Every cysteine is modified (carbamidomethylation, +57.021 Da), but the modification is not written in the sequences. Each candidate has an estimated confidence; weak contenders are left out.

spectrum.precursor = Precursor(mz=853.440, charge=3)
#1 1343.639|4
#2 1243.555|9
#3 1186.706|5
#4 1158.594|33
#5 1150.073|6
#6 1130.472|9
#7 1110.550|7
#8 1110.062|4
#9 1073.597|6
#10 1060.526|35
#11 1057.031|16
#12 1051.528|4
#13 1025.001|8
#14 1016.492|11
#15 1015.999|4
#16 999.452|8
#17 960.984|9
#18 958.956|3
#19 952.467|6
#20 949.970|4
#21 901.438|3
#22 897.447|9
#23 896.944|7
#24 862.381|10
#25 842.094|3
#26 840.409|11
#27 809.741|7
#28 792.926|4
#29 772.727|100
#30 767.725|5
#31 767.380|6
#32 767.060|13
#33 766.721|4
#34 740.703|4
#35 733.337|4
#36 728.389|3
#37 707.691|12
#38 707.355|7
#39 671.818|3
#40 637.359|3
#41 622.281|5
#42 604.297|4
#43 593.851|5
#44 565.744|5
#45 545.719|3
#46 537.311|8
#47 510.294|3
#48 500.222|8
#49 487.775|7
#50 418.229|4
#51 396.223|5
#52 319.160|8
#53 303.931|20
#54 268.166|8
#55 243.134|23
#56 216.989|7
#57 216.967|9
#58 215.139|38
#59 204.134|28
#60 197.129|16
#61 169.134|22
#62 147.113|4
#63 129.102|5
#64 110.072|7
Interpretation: LEPVAQQISHLVIMHEEGEVDGK (firm, 99%)
Chemical formula: C111H180N30O37S
Matched intensity: 73%
Bonds covered: 18 of 22
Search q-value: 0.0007
Source protein: Vinculin (Vcl, Q64727)
Position in protein: 13-35
Specificity: one end was not made by the enzyme
Marked peaks:
#1 1343.639|4 "unassigned"
#2 1243.555|9 "y11"
#3 1186.706|5 "unassigned"
#4 1158.594|33 "y21++"
#5 1150.073|6 "y21-NH3++"
#6 1130.472|9 "y10"
#7 1110.550|7 "unassigned"
#8 1110.062|4 "y20++"
#9 1073.597|6 "unassigned"
#10 1060.526|35 "y19++"
#11 1057.031|16 "unassigned"
#12 1051.528|4 "y19-H2O++"
#13 1025.001|8 "y18++"
#14 1016.492|11 "y18-NH3++"
#15 1015.999|4 "y18-H2O++"
#16 999.452|8 "y9"
#17 960.984|9 "y17++"
#18 958.956|3 "unassigned"
#19 952.467|6 "y17-NH3++"
#20 949.970|4 "unassigned"
#21 901.438|3 "unassigned"
#22 897.447|9 "y16++ M+1"
#23 896.944|7 "y16++"
#24 862.381|10 "y8"
#25 842.094|3 "unassigned"
#26 840.409|11 "y15++"
#27 809.741|7 "unassigned"
#28 792.926|4 "unassigned"
#29 772.727|100 "y21+++"
#30 767.725|5 "unassigned"
#31 767.380|6 "unassigned"
#32 767.060|13 "unassigned"
#33 766.721|4 "unassigned"
#34 740.703|4 "unassigned"
#35 733.337|4 "y7"
#36 728.389|3 "unassigned"
#37 707.691|12 "unassigned"
#38 707.355|7 "unassigned"
#39 671.818|3 "y12++"
#40 637.359|3 "unassigned"
#41 622.281|5 "y11++"
#42 604.297|4 "y6"
#43 593.851|5 "unassigned"
#44 565.744|5 "y10++"
#45 545.719|3 "unassigned"
#46 537.311|8 "unassigned"
#47 510.294|3 "b5"
#48 500.222|8 "y9++"
#49 487.775|7 "unassigned"
#50 418.229|4 "y4"
#51 396.223|5 "int. PVAQ"
#52 319.160|8 "y3"
#53 303.931|20 "unassigned"
#54 268.166|8 "int. PVA"
#55 243.134|23 "b2"
#56 216.989|7 "unassigned"
#57 216.967|9 "unassigned"
#58 215.139|38 "a2"
#59 204.134|28 "y2"
#60 197.129|16 "int. PV"
#61 169.134|22 "int. PV-CO"
#62 147.113|4 "y1"
#63 129.102|5 "y1-H2O"
#64 110.072|7 "immonium H"

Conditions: Organism(s): Mus musculus. The sample: genotype: wild type; health: healthy. The sample was digested using trypsin. Spectra from Q Exactive HF-X, fragmentation method HCD.